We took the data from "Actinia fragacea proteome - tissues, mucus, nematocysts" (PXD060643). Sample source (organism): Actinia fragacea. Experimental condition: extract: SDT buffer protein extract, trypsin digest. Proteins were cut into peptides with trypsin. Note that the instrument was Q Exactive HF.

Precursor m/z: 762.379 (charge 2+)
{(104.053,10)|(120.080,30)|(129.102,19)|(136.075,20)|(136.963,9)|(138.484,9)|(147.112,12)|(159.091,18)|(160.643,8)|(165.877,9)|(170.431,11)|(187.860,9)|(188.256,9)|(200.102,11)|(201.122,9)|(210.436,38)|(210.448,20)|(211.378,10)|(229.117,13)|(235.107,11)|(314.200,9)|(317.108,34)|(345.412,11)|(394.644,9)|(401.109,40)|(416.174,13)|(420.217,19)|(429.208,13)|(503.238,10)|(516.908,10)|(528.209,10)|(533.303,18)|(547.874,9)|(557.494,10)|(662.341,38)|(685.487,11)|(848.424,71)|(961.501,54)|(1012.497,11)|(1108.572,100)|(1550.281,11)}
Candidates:
1. DSNVFLWELSTGR (prob. 99%)
PTMs: none; Molecular formula: C68H102N18O22; Calculated mass: 1522.7416 Da; Matched intensity: 52%; Bond coverage: 7 of 12; Neutral mass: 1522.743 Da
Marked peaks: 420.217 y4; 533.303 y5; 662.341 y6; 848.424 y7; 961.501 y8; 1108.572 y9; 317.108 b3; 416.174 b4; 201.122 int LS; 429.208 int LWE; 120.080 imm F; 159.091 imm W